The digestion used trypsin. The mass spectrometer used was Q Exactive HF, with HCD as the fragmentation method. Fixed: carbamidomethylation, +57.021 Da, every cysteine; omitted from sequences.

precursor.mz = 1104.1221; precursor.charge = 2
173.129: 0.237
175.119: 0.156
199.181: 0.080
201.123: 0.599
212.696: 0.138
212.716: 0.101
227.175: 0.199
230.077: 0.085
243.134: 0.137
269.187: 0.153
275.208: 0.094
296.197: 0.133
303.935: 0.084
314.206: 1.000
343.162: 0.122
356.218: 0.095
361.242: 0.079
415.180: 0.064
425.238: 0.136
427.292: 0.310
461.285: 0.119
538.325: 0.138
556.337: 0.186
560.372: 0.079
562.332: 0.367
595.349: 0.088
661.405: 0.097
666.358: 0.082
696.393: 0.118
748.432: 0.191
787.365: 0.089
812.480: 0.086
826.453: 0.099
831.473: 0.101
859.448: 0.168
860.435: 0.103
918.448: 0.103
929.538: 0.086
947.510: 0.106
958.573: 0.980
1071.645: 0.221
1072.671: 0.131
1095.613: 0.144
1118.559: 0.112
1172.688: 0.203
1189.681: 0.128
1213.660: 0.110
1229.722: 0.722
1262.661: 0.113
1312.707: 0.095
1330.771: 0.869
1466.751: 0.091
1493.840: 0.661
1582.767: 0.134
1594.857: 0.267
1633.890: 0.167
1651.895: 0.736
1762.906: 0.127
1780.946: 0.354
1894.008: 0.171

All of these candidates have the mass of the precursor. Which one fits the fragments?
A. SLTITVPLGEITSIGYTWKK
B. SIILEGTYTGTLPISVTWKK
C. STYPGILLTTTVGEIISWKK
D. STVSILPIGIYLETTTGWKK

SIILEGTYTGTLPISVTWKK, option B.

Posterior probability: 99%
Assigned peaks: 173.129 is a2+, 199.181 is internal II-CO, 201.123 is b2+, 227.175 is internal II, 243.134 is internal LE, 275.208 is y2+, 296.197 is b3-H2O+, 314.206 is b3+, 356.218 is internal ILE, 427.292 is b4+, 461.285 is y3+, 538.325 is b5-H2O+, 556.337 is b5+, 562.332 is y4+, 595.349 is b6-H2O+, 661.405 is y5+, 696.393 is b7-H2O+, 748.432 is y6+, 826.453 is y15++, 859.448 is b8-H2O+, 947.510 is y17++, 958.573 is y8+, 1071.645 is y9+, 1095.613 is precursor-NH3++, 1118.559 is b11-H2O+, 1172.688 is y10+, 1229.722 is y11+, 1330.771 is y12+, 1493.840 is y13+, 1594.857 is y14+, 1633.890 is y15-H2O+, 1651.895 is y15+, 1762.906 is y16-H2O+, 1780.946 is y16+, 1894.008 is y17+